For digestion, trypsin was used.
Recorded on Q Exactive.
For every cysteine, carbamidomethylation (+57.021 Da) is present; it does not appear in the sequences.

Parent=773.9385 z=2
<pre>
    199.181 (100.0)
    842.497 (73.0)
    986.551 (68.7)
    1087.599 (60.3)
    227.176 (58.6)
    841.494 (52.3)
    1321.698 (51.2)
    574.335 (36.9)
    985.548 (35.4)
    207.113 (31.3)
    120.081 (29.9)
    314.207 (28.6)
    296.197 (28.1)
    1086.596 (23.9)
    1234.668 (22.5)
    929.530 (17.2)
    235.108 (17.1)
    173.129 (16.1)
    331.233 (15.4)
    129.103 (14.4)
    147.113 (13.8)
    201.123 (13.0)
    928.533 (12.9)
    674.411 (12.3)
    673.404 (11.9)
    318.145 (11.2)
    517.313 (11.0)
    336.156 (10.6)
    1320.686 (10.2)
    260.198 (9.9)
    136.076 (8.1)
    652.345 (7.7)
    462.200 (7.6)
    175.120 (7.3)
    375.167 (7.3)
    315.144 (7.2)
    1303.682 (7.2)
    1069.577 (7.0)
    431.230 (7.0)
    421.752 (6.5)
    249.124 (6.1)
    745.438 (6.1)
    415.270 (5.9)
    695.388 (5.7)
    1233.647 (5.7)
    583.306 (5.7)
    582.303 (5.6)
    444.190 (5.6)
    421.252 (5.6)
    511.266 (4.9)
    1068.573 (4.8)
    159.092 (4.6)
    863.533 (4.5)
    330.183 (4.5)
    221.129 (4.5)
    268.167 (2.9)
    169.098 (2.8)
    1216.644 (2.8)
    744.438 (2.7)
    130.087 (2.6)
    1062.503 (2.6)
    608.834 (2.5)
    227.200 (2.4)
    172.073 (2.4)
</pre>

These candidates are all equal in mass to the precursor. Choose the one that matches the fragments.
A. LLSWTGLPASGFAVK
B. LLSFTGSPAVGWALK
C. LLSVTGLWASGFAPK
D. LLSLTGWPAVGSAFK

Selected: B, LLSFTGSPAVGWALK. Count of matched b and y ions: 5 for A, 16 for B, 6 for C and 5 for D.

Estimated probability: 99%
Peaks accounted for: a2 at 199.181; b2 at 227.176; y8 at 841.494; y5 at 574.335; y10 at 985.548; int SF-28 at 207.113; immonium F at 120.081; b3 at 314.207; b3-18 at 296.197; y11 at 1086.596; int SF at 235.108; int LS-28 at 173.129; y3 at 331.233; y1-18 at 129.103; y1 at 147.113; int LS at 201.123; y9 at 928.533; y6 at 673.404; int SFT-18 at 318.145; y4 at 517.313; int SFT at 336.156; y13 at 1320.686; y2 at 260.198; y13-17^2 at 652.345; int GWA at 315.144; y13-17 at 1303.682; y11-17 at 1069.577; int FT at 249.124; int PAVGWA at 582.303; y8^2 at 421.252; int PAVGW at 511.266; y11-18 at 1068.573; immonium W at 159.092; int FT-28 at 221.129; int PAV at 268.167; int PA at 169.098; b12 at 1216.644; y7 at 744.438; y1-17 at 130.087